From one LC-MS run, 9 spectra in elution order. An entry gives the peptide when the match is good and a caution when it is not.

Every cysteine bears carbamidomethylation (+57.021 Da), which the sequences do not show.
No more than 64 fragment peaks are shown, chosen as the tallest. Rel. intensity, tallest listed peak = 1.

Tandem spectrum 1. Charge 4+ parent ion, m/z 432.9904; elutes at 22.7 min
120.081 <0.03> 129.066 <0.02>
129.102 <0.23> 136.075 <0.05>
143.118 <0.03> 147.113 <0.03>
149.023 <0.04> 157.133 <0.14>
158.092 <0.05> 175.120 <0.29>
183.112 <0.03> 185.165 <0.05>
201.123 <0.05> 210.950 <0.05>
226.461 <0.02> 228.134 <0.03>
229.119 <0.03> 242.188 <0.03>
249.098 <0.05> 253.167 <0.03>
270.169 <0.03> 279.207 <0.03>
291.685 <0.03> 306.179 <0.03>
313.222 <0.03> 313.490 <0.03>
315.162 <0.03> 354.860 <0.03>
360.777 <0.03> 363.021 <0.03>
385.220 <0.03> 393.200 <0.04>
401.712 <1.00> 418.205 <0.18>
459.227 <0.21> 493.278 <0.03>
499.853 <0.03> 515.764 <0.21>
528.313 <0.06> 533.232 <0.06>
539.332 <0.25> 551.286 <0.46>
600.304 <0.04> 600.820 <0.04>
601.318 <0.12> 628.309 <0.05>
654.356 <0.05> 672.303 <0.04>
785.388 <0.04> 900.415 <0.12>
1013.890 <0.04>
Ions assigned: y1 +R = 175.120, y3 +NE = 418.205, y4 +D = 533.232, y6++ +IR = 401.712, y7++ +D = 459.227, y8++ +I = 515.764, y9++ +A = 551.286, y10++ +V = 600.820, b2 +LK = 242.188, b3 +A = 313.222, b5 +SQ = 528.313, y1-NH3 = 158.092, y5-NH3 = 672.303, y6-NH3 = 785.388, y6-NH3++ = 393.200, y7-NH3 = 900.415, int. ID-CO = 201.123, int. QV = 228.134, int. ID = 229.119, int. DIR = 385.220, y10++ 13C = 601.318
Candidates, best first:
  LKASQVAIDIRDNER with an M+1 precursor (98%)

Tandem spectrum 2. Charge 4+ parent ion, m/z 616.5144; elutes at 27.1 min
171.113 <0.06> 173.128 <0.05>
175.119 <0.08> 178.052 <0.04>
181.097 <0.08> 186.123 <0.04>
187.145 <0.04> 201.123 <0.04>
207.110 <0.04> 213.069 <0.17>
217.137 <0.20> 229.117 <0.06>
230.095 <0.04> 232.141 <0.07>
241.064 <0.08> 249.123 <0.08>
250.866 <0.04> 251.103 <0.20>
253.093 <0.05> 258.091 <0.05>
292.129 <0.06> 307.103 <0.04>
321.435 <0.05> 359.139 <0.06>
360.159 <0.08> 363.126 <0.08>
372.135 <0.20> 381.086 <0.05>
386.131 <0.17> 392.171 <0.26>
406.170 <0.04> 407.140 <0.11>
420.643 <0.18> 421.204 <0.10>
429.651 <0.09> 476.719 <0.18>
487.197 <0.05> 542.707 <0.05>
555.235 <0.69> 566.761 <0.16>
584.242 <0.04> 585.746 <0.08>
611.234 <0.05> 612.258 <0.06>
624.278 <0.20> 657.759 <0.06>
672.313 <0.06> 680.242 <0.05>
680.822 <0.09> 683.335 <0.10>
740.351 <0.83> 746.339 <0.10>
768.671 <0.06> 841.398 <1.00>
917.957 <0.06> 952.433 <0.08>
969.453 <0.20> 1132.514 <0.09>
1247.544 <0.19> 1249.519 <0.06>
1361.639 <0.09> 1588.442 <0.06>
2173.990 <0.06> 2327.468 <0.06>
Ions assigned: y1 +R = 175.119, y2 +G = 232.141, y3 +C = 392.171, y4 +Y = 555.235, y5 +K = 683.335, y6 +G = 740.351, y7 +T = 841.398, y7++ = 421.204, y8 +Q = 969.453, y9 +Y = 1132.514, y9++ = 566.761, y10 +D = 1247.544, y10++ = 624.278, y11++ +L = 680.822, y12++ +M = 746.339, b2 +CP = 258.091, b3 +T = 359.139, b6++ +CDH = 386.131, b7++ +S = 429.651, y8-NH3 = 952.433, y8-NH3++ = 476.719, y11-NH3++ = 672.313, b7-H2O++ = 420.643, b9-H2O++ = 542.707, a2 = 230.095, int. SL-CO = 173.128, int. GK = 186.123, int. SL = 201.123, int. LD = 229.117, int. DH = 253.093, int. YQ = 292.129, int. MLD = 360.159
Candidates, best first:
  CPTCDHSLMLDYQTGKYCGR with an M+1 precursor (99%)

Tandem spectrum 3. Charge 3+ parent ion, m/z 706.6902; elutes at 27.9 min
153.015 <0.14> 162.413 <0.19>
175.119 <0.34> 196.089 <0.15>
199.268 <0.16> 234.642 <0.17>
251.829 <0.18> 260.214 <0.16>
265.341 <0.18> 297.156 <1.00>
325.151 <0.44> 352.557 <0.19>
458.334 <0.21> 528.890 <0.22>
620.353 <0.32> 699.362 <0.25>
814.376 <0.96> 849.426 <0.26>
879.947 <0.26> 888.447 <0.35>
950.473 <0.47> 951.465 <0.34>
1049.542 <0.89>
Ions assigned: y1 +R = 175.119, y5 = 620.353, y7 +ND = 849.426, y8 +T = 950.473, y9 +V = 1049.542, y16++ = 888.447, b4-NH3 = 325.151
Candidates, best first:
  QGGVASGFQHVVTNDMSVKR with an M+1 precursor (90%)

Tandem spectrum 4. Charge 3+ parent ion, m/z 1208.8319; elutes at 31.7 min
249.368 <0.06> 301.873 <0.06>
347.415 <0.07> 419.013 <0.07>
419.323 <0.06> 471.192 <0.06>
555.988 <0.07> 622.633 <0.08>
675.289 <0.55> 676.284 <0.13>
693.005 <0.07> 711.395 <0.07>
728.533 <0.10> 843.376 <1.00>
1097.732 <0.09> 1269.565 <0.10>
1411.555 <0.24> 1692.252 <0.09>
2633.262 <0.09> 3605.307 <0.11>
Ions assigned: y5 = 675.289, y7 +PA = 843.376, b11 = 1411.555
Candidates, best first:
  CVVREQCGCFDYEGNQYTN(+0.98)GQNVPAPNCER with an M+2 precursor (35%)
  CVVREQCGCFDYEGN(+0.98)QYTNGQNVPAPNCER with an M+2 precursor (10%)
  CVVREQCGCFDYEGNQYTNGQN(+0.98)VPAPNCER with an M+2 precursor (5%)
  none of these (50%)

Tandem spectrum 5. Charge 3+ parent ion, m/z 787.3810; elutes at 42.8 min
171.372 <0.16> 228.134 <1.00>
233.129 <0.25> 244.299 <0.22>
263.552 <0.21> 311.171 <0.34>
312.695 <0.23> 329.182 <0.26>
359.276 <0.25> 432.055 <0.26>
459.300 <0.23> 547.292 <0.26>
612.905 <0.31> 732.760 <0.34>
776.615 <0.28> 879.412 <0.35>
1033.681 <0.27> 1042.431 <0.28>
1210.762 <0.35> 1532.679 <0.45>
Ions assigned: y7 = 879.412, b2 +IN = 228.134, b3 +T = 329.182, b3-H2O = 311.171
Candidates, best first:
  INTINLGTPYDYNSVMHYSR with an M+2 precursor (60%)
  none of these (40%)

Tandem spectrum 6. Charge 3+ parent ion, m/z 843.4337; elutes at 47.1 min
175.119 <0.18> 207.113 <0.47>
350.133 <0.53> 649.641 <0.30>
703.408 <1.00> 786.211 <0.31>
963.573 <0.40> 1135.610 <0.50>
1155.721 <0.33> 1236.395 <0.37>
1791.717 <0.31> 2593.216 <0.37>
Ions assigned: y1 +R = 175.119, y6 = 703.408, y8 +FI = 963.573, y10 +GD = 1135.610, b3 +AYD = 350.133, a2 = 207.113
Candidates, best first:
  AYDAVKDDSWLKGDFISTVQLR with an M+1 precursor (60%)
  none of these (40%)

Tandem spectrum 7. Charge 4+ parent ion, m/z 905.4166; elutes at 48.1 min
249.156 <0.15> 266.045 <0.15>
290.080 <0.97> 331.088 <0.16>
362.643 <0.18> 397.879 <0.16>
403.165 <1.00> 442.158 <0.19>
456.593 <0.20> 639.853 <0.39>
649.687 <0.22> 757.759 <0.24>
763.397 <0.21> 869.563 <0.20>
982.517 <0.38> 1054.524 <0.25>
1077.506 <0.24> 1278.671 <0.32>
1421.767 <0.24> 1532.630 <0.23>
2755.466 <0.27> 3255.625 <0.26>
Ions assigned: y8 = 982.517, y11++ +PKA = 639.853, b2 +CE = 290.080, b3 +L = 403.165
Candidates, best first:
  CELLYEGPGDDEAAMGIKNCDPKAPLMMYISK with an M+2 precursor (40%)
  CELLYEGPGDDEAAMGIKN(+0.98)CDPKAPLMMYISK with an M+1 precursor (15%)
  none of these (45%)
Deamidation and a 13C precursor both add about 1 Da.

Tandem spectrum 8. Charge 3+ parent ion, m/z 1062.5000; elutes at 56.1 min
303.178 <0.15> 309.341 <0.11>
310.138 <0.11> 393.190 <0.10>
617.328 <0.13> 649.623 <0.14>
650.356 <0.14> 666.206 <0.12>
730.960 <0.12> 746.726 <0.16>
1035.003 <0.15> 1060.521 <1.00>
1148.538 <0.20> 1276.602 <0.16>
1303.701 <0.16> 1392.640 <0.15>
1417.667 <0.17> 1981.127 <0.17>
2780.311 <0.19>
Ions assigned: y2 +QR = 303.178, y5 +TNV = 617.328, y9 = 1060.521, y11 +TD = 1276.602
Candidates, best first:
  AAMFPETVMEGTTILSTQTDPSQMTNVQR with an M+1 precursor (45%)
  AAMFPETVMEGTTILSTQ(+0.98)TDPSQMTNVQR (15%)
  none of these (40%)
Deamidation and a 13C precursor both add about 1 Da.

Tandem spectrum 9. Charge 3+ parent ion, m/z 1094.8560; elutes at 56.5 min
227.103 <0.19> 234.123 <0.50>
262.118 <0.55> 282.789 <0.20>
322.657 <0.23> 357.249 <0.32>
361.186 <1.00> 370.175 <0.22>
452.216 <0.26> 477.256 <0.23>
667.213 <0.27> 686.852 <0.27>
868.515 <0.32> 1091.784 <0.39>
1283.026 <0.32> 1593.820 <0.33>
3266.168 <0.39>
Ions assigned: y3 +PLK = 357.249, y8 = 868.515, b2 +NF = 262.118, b3 +V = 361.186, a2 = 234.123, int. PE = 227.103
Candidates, best first:
  NFVQWCMDMNFSKPQDGDVIAPELTPLK with an M+2 precursor (55%)
  none of these (45%)

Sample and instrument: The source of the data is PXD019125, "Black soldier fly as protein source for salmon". Organism(s): Salmo salar. The study tested how diets with graded levels of black soldier fly larvae meal or paste, replacing part of the protein of a fishmeal and plant protein control diet, affect gut health, immune response and the skin mucus proteome of pre-smolt Atlantic salmon. Seven diets (two controls, three larvae meal levels, two larvae paste levels) were fed to triplicate tanks for seven weeks, and skin mucus from three fish per diet was analysed by label-free proteomics. For digestion, trypsin was used. Tandem mass spectra were obtained on Q Exactive by means of HCD fragmentation.